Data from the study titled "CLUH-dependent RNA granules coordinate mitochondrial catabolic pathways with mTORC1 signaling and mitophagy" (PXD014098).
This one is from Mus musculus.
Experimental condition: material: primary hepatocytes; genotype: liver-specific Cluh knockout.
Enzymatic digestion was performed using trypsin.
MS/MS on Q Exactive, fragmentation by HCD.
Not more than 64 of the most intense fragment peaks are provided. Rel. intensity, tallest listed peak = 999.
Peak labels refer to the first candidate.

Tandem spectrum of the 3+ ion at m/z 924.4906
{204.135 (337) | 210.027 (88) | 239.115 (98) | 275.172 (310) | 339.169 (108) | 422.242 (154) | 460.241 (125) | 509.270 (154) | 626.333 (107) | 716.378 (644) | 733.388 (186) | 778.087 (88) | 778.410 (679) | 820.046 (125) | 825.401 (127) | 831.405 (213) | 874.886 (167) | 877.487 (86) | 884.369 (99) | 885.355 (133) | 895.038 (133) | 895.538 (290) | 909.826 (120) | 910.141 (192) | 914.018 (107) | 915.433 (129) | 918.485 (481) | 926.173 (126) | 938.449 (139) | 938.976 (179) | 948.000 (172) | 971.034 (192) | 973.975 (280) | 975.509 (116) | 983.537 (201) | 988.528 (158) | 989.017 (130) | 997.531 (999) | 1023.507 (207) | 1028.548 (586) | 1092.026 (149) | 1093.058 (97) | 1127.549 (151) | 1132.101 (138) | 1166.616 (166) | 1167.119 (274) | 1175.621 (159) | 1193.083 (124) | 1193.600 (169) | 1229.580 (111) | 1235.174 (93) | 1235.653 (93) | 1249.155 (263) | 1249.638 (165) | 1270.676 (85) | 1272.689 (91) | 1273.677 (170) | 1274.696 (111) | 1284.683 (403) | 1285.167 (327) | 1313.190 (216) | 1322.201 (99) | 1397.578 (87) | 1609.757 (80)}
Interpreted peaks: 997.53 [b17++]; 778.41 [y8]; 716.38 [b6]; 1028.55 [y19++]; 918.49 [precursor-H2O+++]; 1284.68 [b23++]; 204.14 [y2]; 275.17 [y3]; 1167.12 [b21-NH3++]; 1249.16 [b22++]; 1313.19 [b24++]; 831.41 [b7]; 971.03 [y18++]; 733.39 [b12++]; 948.00 [b16++]; 1166.62 [b21-H2O++]; 1175.62 [b21++]; 988.53 [b17-H2O++]; 509.27 [y5]; 422.24 [y4]; 1132.10 [b20++]; 989.02 [b17-NH3++]; 877.49 [y9]
Putative peptide: VMRTIDDRIVHELNTTVPTASFAGK 90%
Elemental formula: C120H199N35O38S; Precursor error: +2.3 ppm; Matched intensity: 56%; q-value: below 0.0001; From protein: Protein MIX23 (Mix23, Q8R3Q6); Residues: 22-46; Organism: Mus musculus; Measured neutral mass: 2770.450 Da